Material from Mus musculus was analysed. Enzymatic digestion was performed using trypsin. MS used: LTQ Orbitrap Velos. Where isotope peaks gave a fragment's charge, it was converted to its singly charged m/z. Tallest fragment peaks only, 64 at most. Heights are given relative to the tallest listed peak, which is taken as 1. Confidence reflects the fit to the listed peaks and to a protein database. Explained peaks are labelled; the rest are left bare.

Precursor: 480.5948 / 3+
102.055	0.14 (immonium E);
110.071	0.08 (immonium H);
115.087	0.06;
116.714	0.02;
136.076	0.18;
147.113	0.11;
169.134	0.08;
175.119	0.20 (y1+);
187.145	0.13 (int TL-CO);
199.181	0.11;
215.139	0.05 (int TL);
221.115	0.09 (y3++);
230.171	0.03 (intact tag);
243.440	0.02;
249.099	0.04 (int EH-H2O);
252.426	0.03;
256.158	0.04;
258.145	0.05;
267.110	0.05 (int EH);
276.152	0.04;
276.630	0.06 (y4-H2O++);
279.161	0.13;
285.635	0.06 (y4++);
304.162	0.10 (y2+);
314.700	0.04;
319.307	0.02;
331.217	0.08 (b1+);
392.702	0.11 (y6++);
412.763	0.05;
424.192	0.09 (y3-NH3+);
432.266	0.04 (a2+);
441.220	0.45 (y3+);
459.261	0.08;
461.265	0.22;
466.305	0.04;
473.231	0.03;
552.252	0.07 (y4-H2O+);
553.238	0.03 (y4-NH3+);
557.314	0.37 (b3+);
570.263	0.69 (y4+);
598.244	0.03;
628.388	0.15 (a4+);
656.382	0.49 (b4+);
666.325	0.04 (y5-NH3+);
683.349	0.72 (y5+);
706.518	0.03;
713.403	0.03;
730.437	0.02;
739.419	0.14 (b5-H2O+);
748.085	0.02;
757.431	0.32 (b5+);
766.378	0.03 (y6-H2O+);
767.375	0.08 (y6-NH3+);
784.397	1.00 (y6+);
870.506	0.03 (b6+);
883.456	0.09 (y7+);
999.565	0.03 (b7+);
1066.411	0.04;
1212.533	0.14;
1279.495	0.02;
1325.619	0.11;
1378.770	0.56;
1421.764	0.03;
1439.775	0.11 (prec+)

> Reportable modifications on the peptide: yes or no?
Yes. On the peptide: a TMT 6/10/11-plex tag on the N-terminus.

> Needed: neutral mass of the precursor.
1438.763 Da, from (m/z − 1.00728) × 3.

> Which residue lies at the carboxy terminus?
Arginine, symbol R.

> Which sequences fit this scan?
{"(tmt)-TEPVTLEHER": 0.98}